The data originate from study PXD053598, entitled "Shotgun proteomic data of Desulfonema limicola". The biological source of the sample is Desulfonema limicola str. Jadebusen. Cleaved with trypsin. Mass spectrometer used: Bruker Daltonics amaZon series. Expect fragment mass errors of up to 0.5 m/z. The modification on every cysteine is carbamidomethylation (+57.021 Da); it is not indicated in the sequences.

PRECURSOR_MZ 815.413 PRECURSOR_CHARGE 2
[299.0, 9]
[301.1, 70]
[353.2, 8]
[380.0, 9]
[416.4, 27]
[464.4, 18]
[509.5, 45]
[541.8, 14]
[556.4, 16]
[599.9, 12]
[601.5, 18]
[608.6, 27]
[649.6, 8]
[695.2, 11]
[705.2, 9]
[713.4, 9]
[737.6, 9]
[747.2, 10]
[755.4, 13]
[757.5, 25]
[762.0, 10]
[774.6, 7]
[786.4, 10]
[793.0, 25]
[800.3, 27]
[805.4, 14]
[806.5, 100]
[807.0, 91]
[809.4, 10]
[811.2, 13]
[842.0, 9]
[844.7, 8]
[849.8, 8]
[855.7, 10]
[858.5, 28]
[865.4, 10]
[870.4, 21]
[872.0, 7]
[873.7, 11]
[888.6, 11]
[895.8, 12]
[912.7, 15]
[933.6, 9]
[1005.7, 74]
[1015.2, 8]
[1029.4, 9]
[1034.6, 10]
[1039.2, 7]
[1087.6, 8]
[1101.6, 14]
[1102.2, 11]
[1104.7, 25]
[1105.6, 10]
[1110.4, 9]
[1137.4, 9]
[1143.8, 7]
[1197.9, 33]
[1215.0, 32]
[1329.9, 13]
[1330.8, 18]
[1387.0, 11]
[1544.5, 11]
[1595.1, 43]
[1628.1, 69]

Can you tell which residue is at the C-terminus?
Lysine, i.e. K.

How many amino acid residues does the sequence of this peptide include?
Residue count: 16.

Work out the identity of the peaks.
y3 (301.1); y4 (416.4); b5-NH3 (509.5); y6 (601.5); b6-NH3 (608.6); b7-NH3 (755.4); y8 (757.5); prec-H2O++ (806.5); b8-H2O (855.7); y9 (858.5); b8 (873.7); b9-H2O (912.7); y10 (1005.7); y11-NH3 (1087.6); y11 (1104.7); y11 isotope (1105.6); b11 (1143.8); b12 (1215.0); b13 (1329.9)

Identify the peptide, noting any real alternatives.
QGINIVFTGVNADPGK 99%

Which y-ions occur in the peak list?
y3, y4, y6, y8, y9, y10 and y11.